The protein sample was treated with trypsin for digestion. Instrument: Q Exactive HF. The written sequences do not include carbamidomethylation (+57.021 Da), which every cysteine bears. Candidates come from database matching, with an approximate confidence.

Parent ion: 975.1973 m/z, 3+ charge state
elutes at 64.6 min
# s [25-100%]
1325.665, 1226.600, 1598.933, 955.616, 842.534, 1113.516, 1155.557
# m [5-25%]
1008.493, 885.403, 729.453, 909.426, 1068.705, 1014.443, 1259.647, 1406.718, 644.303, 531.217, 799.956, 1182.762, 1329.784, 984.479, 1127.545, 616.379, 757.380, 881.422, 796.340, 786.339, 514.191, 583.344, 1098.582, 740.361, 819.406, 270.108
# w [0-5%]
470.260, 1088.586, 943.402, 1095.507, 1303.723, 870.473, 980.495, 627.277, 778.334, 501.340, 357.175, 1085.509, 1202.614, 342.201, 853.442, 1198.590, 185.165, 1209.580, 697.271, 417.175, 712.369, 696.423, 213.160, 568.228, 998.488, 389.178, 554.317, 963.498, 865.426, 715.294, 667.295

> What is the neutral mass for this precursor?
The neutral mass is 2922.570 Da, from (m/z − 1.00728) × 3.

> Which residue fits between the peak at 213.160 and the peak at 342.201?
The spacing of 129.041 matches glutamate (E), whose residue mass is 129.043.

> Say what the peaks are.
501.340 = y4, 729.453 = y6, 842.534 = y7, 955.616 = y8, 1068.705 = y9, 1182.762 = y10, 1598.933 = y14, 799.956 = y14(2+), 213.160 = b2, 342.201 = b3, 909.426 = b8, 1008.493 = b9, 1155.557 = b10, 1226.600 = b11, 1325.665 = b12, 1209.580 = b11-NH3, 185.165 = a2, 980.495 = a9, 270.108 = internal-PGD, 357.175 = internal-LDQ, 417.175 = internal-PGDF, 470.260 = internal-LLDQ, 531.217 = internal-PGDFN, 644.303 = internal-PGDFNL

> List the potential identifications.
LVEVGCNHVFAVPGDFNLLLLDQLIK, 99%